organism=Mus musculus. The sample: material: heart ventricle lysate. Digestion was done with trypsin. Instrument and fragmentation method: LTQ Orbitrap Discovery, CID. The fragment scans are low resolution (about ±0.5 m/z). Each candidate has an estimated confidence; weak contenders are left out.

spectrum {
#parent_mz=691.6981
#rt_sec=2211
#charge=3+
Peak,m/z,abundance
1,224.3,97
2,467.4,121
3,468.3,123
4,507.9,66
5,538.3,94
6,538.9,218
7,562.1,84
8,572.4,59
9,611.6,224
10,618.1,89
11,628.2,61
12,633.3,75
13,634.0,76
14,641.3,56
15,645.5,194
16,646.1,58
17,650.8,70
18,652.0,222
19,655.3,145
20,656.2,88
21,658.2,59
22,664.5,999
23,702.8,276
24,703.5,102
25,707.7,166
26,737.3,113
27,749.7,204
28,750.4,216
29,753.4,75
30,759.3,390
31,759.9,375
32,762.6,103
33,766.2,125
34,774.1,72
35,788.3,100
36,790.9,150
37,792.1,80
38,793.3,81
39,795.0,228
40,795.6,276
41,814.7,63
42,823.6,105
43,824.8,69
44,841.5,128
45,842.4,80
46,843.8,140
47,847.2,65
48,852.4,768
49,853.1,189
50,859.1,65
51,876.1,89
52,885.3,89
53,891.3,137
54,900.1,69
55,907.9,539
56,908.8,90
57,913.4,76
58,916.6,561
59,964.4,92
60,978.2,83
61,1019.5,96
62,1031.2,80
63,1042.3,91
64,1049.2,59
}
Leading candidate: QIQDAIDM(ox)EKAQQALVQK (almost certain)
PTMs: oxidation on M8
Precursor mass error: +7.4 ppm
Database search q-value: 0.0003
Source protein: ATP synthase peripheral stalk subunit b, mitochondrial (Atp5pb, Q9CQQ7)
Position in protein: 145-162
Protein's organism: Mus musculus
Observed mass: 2072.072 Da
Fragment assignments: 814.7 is y7, 645.5 is y11++, 702.8 is y12++, 759.3 is y13++, 795.0 is y14++, 852.4 is y15++, 916.6 is y16++, 611.6 is y16+++, 900.1 is b16++, 538.3 is b5-H2O, 913.4 is b8-H2O, 841.5 is b15-H2O++, 641.3 is a6